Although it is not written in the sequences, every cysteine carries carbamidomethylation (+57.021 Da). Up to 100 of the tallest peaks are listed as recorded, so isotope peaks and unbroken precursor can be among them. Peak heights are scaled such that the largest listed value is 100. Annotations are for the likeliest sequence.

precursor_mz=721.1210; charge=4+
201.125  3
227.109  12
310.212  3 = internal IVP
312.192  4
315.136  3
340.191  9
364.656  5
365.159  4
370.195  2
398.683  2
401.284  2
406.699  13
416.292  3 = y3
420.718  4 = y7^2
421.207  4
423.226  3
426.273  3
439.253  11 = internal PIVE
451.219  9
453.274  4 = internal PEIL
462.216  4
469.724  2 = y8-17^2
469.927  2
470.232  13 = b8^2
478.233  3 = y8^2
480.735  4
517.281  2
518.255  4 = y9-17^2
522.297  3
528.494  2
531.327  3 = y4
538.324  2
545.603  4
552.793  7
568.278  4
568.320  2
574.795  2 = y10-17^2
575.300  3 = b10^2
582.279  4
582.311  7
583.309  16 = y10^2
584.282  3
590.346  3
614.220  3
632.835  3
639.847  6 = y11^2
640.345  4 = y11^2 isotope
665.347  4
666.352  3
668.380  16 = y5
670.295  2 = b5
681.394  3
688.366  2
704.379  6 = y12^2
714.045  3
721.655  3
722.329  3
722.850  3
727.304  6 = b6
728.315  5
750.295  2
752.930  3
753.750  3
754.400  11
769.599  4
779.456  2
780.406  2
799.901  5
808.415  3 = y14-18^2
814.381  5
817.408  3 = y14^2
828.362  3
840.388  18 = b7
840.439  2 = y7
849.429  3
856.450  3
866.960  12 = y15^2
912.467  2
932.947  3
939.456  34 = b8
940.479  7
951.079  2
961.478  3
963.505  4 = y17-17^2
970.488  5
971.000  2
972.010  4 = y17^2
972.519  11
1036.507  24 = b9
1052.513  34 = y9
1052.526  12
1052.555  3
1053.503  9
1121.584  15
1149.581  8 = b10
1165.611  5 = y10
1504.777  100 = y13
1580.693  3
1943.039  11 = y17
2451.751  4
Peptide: ICQMHGIVPIVEPEILPDGDHDLKR
Confidence: very strong
Intensity explained: 56%
Observed mass: 2880.455 Da
Order taken from the database: I1-H5, G19-D20, L23-R25

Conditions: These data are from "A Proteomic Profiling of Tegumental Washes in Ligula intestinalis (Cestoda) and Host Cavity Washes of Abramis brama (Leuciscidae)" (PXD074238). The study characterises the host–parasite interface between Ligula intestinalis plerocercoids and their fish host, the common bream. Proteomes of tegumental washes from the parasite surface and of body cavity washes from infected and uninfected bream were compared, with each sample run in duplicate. Sample conditions: extract: PBS wash with protease inhibitors. Cleavage enzyme: trypsin. These spectra were measured on timsTOF Pro.